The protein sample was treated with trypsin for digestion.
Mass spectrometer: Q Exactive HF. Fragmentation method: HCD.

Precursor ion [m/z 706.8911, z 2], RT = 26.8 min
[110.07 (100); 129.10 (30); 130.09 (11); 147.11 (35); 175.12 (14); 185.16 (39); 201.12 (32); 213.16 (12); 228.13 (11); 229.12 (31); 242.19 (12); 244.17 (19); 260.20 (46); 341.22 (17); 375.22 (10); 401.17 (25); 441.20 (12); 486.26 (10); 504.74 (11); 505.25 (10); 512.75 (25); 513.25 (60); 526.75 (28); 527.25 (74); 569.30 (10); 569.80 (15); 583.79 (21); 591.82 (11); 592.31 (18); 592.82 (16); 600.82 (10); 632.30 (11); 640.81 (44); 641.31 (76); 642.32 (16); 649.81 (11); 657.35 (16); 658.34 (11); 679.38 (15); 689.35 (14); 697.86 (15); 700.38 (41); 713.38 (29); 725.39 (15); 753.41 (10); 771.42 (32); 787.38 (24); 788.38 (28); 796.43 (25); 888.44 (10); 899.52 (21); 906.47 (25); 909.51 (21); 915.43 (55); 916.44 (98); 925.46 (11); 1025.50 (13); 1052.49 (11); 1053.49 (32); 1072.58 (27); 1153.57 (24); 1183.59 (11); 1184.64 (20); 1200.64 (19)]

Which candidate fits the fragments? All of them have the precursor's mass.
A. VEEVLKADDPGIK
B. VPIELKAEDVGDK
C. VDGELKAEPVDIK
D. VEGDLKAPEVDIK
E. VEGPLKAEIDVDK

Candidate D, VEGDLKAPEVDIK.

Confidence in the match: strong, 90%
Peak identities: y2 (260.20), y6 (700.38), y1 (147.11), y7 (771.42), a2 (201.12), b2 (229.12), y1-H2O (129.10), b7 (713.38), b4 (401.17), b11 (1153.57), y8 (899.52), y11 (1184.64), y12++ (657.35), PEVD internal (441.20), y1-NH3 (130.09), y7-H2O (753.41), y3 (375.22)